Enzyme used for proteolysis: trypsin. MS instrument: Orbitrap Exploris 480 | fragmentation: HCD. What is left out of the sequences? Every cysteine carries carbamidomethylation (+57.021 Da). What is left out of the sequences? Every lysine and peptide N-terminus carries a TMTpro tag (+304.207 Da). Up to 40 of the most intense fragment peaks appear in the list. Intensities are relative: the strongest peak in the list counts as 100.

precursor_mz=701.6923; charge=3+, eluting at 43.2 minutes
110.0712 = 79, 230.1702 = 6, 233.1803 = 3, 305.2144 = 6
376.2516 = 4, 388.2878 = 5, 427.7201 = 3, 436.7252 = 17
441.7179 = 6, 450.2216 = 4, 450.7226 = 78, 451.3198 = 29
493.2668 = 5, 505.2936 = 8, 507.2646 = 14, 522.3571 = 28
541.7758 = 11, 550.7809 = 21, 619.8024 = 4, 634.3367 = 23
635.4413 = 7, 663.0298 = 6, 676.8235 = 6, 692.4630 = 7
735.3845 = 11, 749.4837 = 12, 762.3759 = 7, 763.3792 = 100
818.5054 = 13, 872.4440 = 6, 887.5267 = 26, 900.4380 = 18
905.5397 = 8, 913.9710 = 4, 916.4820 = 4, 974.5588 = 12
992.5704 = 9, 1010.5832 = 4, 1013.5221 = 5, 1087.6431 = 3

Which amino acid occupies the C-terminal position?
Lysine, K.

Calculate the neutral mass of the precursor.
Neutral mass: 2102.055 Da; formula: (m/z − 1.00728) × 3.

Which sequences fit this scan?
AEEEHLSSS[Phospho]GGLAK (fairly confident)

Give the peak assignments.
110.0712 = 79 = imm H, 230.1702 = 6 = ?, 233.1803 = 3 = ?, 305.2144 = 6 = tag ion
376.2516 = 4 = b1, 388.2878 = 5 = ?, 427.7201 = 3 = ?, 436.7252 = 17 = ?
441.7179 = 6 = b5-18^2+, 450.2216 = 4 = ?, 450.7226 = 78 = b5^2+, 451.3198 = 29 = y1
493.2668 = 5 = ?, 505.2936 = 8 = b2, 507.2646 = 14 = b6^2+, 522.3571 = 28 = y2
541.7758 = 11 = b7-18^2+, 550.7809 = 21 = b7^2+, 619.8024 = 4 = ?, 634.3367 = 23 = b3
635.4413 = 7 = y3, 663.0298 = 6 = ?, 676.8235 = 6 = ?, 692.4630 = 7 = y4
735.3845 = 11 = a4, 749.4837 = 12 = y5, 762.3759 = 7 = ?, 763.3792 = 100 = b4
818.5054 = 13 = y6-98, 872.4440 = 6 = a5, 887.5267 = 26 = ?, 900.4380 = 18 = b5
905.5397 = 8 = y7-98, 913.9710 = 4 = ?, 916.4820 = 4 = y6, 974.5588 = 12 = ?
992.5704 = 9 = y8-98, 1010.5832 = 4 = ?, 1013.5221 = 5 = b6, 1087.6431 = 3 = ?

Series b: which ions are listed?
b1, b2, b3, b4, b5, b6 and b7.

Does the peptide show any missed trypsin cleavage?
Missed sites: 0.

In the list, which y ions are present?
y1, y2, y3, y4, y5 and y6.

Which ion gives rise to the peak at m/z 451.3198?
m/z 451.3198 is due to y1, that is, the last residue (K), charge 1+.